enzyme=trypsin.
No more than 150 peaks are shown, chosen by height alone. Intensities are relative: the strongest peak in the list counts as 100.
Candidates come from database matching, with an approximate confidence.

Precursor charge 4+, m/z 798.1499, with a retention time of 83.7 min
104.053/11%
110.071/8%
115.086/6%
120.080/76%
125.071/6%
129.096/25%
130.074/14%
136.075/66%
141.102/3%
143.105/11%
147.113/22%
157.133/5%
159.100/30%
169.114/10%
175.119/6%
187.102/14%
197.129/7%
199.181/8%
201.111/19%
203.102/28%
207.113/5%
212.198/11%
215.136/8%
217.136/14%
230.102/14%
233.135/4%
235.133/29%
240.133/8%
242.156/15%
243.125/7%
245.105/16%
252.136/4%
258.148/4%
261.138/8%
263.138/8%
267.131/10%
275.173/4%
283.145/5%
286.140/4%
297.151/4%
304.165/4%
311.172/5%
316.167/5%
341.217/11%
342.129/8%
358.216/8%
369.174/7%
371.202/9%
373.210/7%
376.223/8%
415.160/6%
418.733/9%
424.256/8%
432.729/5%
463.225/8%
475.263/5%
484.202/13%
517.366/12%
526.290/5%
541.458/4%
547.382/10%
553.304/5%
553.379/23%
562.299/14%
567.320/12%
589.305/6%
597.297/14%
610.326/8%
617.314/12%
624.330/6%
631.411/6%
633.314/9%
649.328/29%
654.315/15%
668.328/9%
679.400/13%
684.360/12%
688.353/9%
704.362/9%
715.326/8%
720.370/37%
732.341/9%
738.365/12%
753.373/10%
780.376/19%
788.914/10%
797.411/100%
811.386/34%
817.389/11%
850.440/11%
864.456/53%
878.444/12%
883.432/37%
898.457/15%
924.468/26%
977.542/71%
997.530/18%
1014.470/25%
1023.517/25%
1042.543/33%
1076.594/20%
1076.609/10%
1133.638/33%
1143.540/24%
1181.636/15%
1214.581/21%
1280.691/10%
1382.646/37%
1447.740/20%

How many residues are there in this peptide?
A total of 29 residues.

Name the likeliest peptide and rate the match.
N(+0.98)IRPDGPLLVGFLANNDPAAEMYASWTQK
Assignment confidence: 95%

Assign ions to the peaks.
{"147.113": "y1", "275.173": "y2", "376.223": "y3", "562.299": "y4", "649.328": "y5", "720.370": "y6", "883.432": "y7", "1014.470": "y8", "1382.646": "y12", "597.297": "b5", "654.315": "b6", "864.456": "b8", "432.729": "b8²⁺", "977.542": "b9", "1076.609": "b10", "1133.638": "b11", "567.320": "b11²⁺", "1280.691": "b12", "258.148": "y2-NH3", "316.167": "y5-H2O²⁺", "240.133": "int. PAA", "304.165": "int. VGF", "369.174": "int. PAAE", "415.160": "int. ANND", "104.053": "M immonium", "120.080": "F immonium", "136.075": "Y immonium"}

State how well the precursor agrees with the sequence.
Calc. m/z 798.1473, error +3.3 ppm.

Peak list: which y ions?
y1, y2, y3, y4, y5, y6, y7, y8 and y12.